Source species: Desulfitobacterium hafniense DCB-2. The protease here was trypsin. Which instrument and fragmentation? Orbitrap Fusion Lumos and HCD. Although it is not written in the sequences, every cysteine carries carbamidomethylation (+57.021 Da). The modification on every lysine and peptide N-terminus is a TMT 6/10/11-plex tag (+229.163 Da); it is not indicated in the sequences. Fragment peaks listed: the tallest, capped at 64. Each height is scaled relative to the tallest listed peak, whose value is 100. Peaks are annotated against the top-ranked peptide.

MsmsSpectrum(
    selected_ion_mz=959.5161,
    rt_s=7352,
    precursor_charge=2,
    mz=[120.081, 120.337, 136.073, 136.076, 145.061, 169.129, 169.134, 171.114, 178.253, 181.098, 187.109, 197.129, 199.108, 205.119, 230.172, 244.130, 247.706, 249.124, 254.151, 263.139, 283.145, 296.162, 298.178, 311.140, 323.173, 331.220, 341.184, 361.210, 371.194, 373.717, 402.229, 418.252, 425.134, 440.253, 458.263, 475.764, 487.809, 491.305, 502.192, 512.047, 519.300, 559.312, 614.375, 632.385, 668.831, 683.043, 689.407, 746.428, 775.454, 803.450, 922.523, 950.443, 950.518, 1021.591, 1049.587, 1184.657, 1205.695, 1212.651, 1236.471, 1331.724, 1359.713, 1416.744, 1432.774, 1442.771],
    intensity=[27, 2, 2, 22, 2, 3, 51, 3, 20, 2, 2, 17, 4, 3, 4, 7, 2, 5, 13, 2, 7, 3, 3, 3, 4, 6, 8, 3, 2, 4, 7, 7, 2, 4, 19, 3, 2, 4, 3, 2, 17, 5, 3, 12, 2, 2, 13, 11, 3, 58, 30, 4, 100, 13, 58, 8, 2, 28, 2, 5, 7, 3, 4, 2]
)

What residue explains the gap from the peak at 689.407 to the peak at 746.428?
The match is glycine (G): gap 57.021, residue mass 57.021.

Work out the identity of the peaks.
205.119 is y2 | 361.210 is y4 | 458.263 is y5 | 559.312 is y6 | 331.220 is b1 | 418.252 is b2 | 519.300 is b3 | 632.385 is b4 | 689.407 is b5 | 746.428 is b6 | 803.450 is b7 | 950.518 is b8 | 1049.587 is b9 | 1212.651 is b10 | 1359.713 is b11 | 187.109 is y2-H2O | 244.130 is y3-H2O | 440.253 is y5-H2O | 614.375 is b4-H2O | 491.305 is a3 | 775.454 is a7 | 922.523 is a8 | 1021.591 is a9 | 1184.657 is a10 | 1331.724 is a11 | 145.061 is GS internal | 169.134 is PV-CO internal | 171.114 is LG internal | 181.098 is TP-H2O internal | 197.129 is PV internal | 199.108 is TP internal | 249.124 is FT internal | 254.151 is PVG internal | 263.139 is VY internal | 283.145 is YF-CO internal | 298.178 is TPV internal | 311.140 is YF internal | 341.184 is PVGS internal | 120.081 is imm(F) | 136.076 is imm(Y) | 230.172 is intact tag

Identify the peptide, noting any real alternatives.
TSTLGGGFVYFTPVGSV
Assignment confidence: very strong, 99%